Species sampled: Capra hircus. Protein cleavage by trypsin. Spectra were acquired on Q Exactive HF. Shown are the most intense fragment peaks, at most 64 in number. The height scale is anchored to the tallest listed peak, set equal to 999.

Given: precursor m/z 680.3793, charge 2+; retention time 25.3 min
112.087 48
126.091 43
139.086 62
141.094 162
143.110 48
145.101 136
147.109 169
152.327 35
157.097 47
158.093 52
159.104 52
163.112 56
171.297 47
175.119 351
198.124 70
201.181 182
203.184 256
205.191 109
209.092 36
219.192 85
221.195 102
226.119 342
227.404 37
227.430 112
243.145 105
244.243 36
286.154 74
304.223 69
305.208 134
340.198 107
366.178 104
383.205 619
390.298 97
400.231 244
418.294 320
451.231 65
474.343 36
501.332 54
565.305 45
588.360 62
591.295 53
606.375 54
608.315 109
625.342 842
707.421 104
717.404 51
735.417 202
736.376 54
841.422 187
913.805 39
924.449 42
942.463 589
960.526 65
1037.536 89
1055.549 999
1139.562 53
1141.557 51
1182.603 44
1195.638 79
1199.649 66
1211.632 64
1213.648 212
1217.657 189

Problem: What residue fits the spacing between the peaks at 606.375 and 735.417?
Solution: The gap is 129.042, which matches glutamate (E), residue mass 129.043.

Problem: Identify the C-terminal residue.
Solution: That is arginine (R).

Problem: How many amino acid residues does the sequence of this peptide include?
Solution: Number of residues: 9.

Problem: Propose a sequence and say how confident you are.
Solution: {"(itraq8)-LTSEPQPQR": 0.99}

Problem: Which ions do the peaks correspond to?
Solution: 112.087 = imm R-NH3, 158.093 = y(1)-NH3, 175.119 = y(1), 198.124 = PQ-CO internal, 226.119 = PQ internal, 286.154 = y(2)-NH3, 383.205 = y(3)-NH3, 390.298 = a(1), 400.231 = y(3), 418.294 = b(1), 451.231 = PQPQ internal, 501.332 = b(2)-H2O, 588.360 = b(3)-H2O, 606.375 = b(3), 608.315 = y(5)-NH3, 625.342 = y(5), 707.421 = a(4), 717.404 = b(4)-H2O, 735.417 = b(4), 736.376 = y(6)-H2O, 841.422 = y(7), 924.449 = y(8)-H2O, 942.463 = y(8), 960.526 = b(6)

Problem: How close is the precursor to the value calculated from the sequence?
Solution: Calculated m/z: 680.3803; error: -1.5 ppm.

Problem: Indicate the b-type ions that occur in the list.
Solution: b1, b3, b4 and b6.